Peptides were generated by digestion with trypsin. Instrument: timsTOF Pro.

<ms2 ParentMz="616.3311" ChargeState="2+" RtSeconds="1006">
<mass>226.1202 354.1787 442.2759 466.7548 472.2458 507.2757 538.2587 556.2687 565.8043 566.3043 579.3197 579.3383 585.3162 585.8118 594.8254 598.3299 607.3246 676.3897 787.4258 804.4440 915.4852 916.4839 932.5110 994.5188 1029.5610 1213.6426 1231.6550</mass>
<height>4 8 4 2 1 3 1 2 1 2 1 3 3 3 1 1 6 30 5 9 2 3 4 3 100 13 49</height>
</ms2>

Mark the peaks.
- 1029.5610: y9
- 1231.6550: p
- 676.3897: y6
- 804.4440: y7
- 354.1787: internal PQQ
- 607.3246: p-18(2+)
- 787.4258: y7-17
- 442.2759: y4
- 932.5110: y8
- 226.1202: internal PQ
- 579.3383: y5
- 916.4839: y8-17 13C
- 915.4852: y8-17
- 566.3043: y10(2+) 13C
- 466.7548: y8(2+)
- 556.2687: b5
- 565.8043: y10(2+)
- 538.2587: b5-18

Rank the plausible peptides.
TTPQQPHGPLR
Chance of being right: 99%

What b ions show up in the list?
b5.

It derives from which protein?
tRNA (guanine-N(7)-)-methyltransferase (trmB, B8GX04), residues 2 to 12.